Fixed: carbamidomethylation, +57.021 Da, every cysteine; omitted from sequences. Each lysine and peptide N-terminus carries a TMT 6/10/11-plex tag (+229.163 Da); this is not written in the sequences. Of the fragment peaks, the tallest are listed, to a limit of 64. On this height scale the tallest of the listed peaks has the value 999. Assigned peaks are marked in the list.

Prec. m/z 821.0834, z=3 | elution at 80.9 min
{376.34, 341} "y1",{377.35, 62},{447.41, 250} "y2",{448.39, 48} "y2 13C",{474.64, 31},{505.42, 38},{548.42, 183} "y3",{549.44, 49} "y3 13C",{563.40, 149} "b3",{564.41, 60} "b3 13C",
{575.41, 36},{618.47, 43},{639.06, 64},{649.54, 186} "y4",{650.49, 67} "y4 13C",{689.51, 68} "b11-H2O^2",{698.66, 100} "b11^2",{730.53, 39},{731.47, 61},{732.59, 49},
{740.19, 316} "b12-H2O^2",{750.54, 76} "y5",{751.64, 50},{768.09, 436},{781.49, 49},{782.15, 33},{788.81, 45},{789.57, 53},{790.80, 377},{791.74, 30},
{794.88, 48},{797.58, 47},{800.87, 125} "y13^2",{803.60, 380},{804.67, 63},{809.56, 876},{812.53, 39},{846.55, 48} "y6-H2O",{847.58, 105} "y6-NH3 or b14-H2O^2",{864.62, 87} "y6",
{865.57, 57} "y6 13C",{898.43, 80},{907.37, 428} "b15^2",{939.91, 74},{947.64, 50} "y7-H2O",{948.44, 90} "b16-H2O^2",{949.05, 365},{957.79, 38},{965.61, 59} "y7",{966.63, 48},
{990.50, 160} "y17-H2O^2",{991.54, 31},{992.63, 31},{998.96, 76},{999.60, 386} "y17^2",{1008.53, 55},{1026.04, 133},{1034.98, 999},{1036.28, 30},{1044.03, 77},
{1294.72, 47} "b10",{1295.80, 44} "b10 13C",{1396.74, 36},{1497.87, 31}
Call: FSVPDSESSETTTNTTTAK
Confidence: 99%
Modifications: only the fixed ones; Elemental formula: C98[13C]8H171N23[15N]2O41; Mass error: +0.4 ppm; Cleavages seen: 12 of 18; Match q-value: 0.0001; From protein: Protein phosphatase 1 regulatory subunit 12B (PPP1R12B, O60237); Residues: 755-773; Measured neutral mass: 2460.228 Da; Order taken from the database: F1-S2, P4-S6, E7-E10

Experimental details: Sampled organism(s): Homo sapiens. The proteins had been digested by trypsin. The measurements used Orbitrap Fusion Lumos as the mass spectrometer and CID for fragmentation. Fragment m/z values are accurate only to about 0.5.